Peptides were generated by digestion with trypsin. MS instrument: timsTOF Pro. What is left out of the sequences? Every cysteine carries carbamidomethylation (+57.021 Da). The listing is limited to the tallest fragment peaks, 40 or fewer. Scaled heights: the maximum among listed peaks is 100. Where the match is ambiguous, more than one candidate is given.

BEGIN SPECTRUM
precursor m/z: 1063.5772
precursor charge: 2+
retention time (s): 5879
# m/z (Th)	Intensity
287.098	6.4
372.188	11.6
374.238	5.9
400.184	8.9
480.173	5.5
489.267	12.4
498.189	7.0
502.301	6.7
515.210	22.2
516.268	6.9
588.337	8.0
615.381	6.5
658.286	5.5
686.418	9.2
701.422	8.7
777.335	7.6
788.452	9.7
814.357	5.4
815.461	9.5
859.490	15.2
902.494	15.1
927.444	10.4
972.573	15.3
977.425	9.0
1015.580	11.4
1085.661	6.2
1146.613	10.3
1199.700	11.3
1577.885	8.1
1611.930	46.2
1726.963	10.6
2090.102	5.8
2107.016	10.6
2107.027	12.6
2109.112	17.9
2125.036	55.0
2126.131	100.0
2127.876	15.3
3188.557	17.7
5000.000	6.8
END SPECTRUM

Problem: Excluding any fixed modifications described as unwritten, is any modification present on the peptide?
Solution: No, none to report.

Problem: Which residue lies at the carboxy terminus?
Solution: Residue: lysine (K).

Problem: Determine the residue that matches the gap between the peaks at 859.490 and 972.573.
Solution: A residue mass of 113.084, that of leucine or isoleucine (L/I), matches the observed gap of 113.083.

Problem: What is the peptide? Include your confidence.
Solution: GDNIDPTTLNILASLVDLNK
Match confidence: very strong

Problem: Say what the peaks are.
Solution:
2126.131  parent
1611.930  y15
515.210  b5
972.573  y9
859.490  y8
489.267  y4
372.188  a4
1199.700  y11
1726.963  y16
927.444  b9
788.452  y7
400.184  b4
701.422  y6
588.337  y5
287.098  b3
1085.661  y10
374.238  y3
814.357  b8

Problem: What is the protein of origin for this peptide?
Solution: EF-hand domain-containing protein (EDS130_LOCUS10572, A0A813XB60, Adineta ricciae), residues 55 to 74 (other genes whose proteins hold it: 6).